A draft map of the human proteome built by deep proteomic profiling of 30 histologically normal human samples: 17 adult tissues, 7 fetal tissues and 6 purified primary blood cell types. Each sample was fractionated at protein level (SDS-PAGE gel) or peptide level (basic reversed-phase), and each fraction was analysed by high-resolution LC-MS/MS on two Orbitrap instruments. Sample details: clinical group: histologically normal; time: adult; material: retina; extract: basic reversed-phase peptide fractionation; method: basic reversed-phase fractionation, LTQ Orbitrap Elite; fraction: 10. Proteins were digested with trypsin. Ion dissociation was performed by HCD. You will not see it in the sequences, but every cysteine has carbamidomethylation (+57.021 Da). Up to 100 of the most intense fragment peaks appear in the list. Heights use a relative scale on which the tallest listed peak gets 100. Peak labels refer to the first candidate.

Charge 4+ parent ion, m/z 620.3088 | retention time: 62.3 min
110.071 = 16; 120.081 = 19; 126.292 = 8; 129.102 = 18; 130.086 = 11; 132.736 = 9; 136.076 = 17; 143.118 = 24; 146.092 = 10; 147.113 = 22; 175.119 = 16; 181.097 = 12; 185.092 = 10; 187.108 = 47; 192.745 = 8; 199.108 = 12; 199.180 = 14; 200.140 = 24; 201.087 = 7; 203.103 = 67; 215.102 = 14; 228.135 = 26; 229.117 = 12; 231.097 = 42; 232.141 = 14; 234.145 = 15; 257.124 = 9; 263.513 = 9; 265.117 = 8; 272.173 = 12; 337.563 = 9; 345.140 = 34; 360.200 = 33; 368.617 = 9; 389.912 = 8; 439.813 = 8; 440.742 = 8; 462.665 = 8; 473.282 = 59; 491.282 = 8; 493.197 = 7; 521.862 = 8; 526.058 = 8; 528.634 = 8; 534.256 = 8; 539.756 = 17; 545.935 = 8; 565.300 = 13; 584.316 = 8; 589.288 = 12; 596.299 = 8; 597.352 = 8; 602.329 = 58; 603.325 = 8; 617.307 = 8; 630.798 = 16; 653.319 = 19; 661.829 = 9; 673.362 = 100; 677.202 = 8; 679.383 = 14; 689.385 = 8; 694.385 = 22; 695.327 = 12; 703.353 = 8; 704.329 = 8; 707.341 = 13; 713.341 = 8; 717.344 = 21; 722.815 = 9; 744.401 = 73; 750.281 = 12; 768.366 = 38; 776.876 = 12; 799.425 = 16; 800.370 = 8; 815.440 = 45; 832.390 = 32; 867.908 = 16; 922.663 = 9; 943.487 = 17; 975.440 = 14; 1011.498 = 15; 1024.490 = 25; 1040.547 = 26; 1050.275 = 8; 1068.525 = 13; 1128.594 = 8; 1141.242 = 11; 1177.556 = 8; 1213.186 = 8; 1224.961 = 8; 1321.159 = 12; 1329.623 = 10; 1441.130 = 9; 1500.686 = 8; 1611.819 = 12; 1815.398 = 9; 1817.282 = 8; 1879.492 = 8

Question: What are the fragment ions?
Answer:
- immonium H, 110.071
- immonium F, 120.081
- y(1)+, 175.119
- int(NL-CO), 200.140
- int(AE), 201.087
- a(2)+, 203.103
- int(NL), 228.135
- int(EV), 229.117
- b(2)+, 231.097
- y(2)+, 232.141
- int(QQ), 257.124
- b(3)+, 345.140
- y(3)+, 360.200
- y(4)+, 473.282
- y(5)-H2O+, 584.316
- y(5)+, 602.329
- b(12)++, 630.798
- y(12)++, 653.319
- y(6)+, 673.362
- b(13)-H2O++, 695.327
- b(13)++, 704.329
- y(13)-NH3++, 713.341
- y(7)+, 744.401
- b(14)++, 768.366
- y(8)+, 815.440
- b(15)++, 832.390
- b(16)++, 867.908
- y(9)+, 943.487

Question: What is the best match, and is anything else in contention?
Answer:
* TENLAAAHEVHSFQQAAAELQGR: 99%

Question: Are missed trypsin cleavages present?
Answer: No.

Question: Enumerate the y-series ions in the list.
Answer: y1, y2, y3, y4, y5, y6, y7, y8, y9 and y12.

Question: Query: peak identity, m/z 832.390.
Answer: The peak at m/z 832.390 is the ion b(15)++, which here means the first 15 residues (TENLAAAHEVHSFQQ), charge 2+.

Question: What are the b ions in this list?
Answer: b2, b3, b12, b13, b14, b15 and b16.